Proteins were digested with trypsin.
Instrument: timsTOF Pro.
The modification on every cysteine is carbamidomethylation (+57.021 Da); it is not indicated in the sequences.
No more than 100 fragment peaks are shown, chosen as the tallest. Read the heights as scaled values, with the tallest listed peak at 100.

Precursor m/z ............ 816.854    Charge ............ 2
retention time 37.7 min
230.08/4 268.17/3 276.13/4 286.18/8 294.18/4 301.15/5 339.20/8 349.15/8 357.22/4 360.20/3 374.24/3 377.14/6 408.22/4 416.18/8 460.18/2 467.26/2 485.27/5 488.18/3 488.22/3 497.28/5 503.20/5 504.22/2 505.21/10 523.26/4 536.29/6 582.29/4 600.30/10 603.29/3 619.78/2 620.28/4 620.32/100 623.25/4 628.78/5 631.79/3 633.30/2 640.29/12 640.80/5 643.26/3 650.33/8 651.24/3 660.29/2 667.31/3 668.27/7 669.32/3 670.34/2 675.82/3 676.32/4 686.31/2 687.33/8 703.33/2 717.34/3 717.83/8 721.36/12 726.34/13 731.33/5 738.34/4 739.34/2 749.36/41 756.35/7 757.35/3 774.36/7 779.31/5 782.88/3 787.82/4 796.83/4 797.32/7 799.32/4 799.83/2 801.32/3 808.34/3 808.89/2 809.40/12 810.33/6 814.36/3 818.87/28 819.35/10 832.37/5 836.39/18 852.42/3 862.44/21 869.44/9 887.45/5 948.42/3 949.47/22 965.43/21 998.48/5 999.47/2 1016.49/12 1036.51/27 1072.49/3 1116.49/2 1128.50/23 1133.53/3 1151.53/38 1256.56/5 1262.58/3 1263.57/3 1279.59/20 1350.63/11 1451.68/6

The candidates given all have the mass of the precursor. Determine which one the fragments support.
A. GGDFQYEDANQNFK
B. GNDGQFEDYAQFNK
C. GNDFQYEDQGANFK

A = GGDFQYEDANQNFK.

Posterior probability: 99%
Matched peaks:
294.18  y2
408.22  y3
536.29  y4
650.33  y5
721.36  y6
836.39  y7
965.43  y8
1128.50  y9
1256.56  y10
628.78  y10^2
230.08  b3
377.14  b4
505.21  b5
668.27  b6
633.30  y5-NH3
948.42  y8-NH3
619.78  y10-H2O^2
488.18  b5-NH3
651.24  b6-NH3
779.31  b7-H2O
349.15  a4
808.34  precursor-NH3^2
504.22  int(NQNF)